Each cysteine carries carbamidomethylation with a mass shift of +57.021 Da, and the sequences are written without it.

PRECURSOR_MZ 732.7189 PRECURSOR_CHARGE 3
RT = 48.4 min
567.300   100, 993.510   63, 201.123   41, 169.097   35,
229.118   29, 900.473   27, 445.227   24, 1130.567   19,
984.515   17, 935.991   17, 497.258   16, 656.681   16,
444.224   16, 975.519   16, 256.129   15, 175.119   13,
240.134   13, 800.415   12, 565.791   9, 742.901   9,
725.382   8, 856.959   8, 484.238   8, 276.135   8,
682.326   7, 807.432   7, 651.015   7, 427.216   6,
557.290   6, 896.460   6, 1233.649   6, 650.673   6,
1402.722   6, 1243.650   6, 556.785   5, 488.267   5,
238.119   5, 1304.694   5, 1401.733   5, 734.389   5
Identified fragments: 567.300 -> y5, 993.510 -> y9, 201.123 -> a2, 169.097 -> PA internal, 229.118 -> b2, 900.473 -> y16 2+, 1130.567 -> y10, 984.515 -> y18 2+, 935.991 -> y17 2+, 497.258 -> y9 2+, 656.681 -> y18 3+, 256.129 -> PAS internal, 175.119 -> y1, 800.415 -> y14 2+, 565.791 -> y10 2+, 742.901 -> y13 2+, 856.959 -> y15 2+, 484.238 -> b5, 682.326 -> y6, 427.216 -> PTID internal, 557.290 -> y10-H2O 2+ iso1, 896.460 -> y8, 1243.650 -> y11, 556.785 -> y10-H2O 2+, 238.119 -> PAS-H2O internal, 1401.733 -> b13, 734.389 -> y13-NH3 2+
Peptide: VEPASLDQLLHPTIDPSAHR
Certainty: secure, 99%
Mods: none
Formula: C96H154N28O31
Mass error: +0.6 ppm
Explained intensity: 80%
Backbone bonds with an ion: 14 of 19
Protein: Pyruvate, phosphate dikinase (CCNA_01538, A0A0H3C7L8)
Location: 390-409
Taxon: Caulobacter vibrioides
Observed mass: 2195.135 Da

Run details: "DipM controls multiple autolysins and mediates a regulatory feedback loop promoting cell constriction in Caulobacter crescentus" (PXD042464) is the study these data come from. This one is from Caulobacter vibrioides. Recorded for this sample: strain: NA1000 derivative; material: cells; extract: anti-FLAG co-immunoprecipitation after formaldehyde crosslinking. Digestion enzyme: trypsin. For these measurements the instrument was Q Exactive Plus and fragmentation was done by HCD.